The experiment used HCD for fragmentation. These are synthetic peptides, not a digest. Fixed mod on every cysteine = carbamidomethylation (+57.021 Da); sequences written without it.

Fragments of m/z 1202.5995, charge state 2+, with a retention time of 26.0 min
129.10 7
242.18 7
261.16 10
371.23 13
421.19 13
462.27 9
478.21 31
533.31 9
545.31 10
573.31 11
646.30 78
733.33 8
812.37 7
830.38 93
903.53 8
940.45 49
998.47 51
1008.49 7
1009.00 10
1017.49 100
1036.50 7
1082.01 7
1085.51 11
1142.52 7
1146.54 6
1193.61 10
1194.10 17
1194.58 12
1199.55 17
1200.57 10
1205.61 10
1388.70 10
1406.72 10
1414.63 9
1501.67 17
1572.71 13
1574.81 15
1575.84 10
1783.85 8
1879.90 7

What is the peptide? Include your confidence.
  LKEPGPPLASSQGGSPAPSPAGCGGK: 99%

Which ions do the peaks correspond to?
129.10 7 y1-H2O
242.18 7 b2
261.16 10 y3
371.23 13 b3
421.19 13 y4
462.27 9 PGPPL internal
478.21 31 y5
533.31 9 PGPPLA internal
545.31 10 ?
573.31 11 ?
646.30 78 y7
733.33 8 y8
812.37 7 y9-H2O
830.38 93 y9
903.53 8 b9
940.45 49 y21^2+
998.47 51 y11
1008.49 7 y23-H2O^2+
1009.00 10 y23-H2O^2+ iso1
1017.49 100 y23^2+
1036.50 7 ?
1082.01 7 y24^2+
1085.51 11 y12
1142.52 7 y13
1146.54 6 ?
1193.61 10 precursor-H2O^2+
1194.10 17 precursor-NH3^2+
1194.58 12 ?
1199.55 17 y14
1200.57 10 ?
1205.61 10 ?
1388.70 10 b15-H2O
1406.72 10 b15
1414.63 9 y16
1501.67 17 y17
1572.71 13 y18
1574.81 15 b17
1575.84 10 ?
1783.85 8 ?
1879.90 7 y21

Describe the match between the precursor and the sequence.
theoretical_mz=1202.5999; error=-0.3 ppm.

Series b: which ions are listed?
b2, b3, b9, b15 and b17.

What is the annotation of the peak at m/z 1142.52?
The signal at m/z 1142.52 is annotated y13: the last 13 residues (GSPAPSPAGCGGK), charge 1+.

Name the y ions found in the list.
y3, y4, y5, y7, y8, y9, y11, y12, y13, y14, y16, y17, y18, y21, y23 and y24.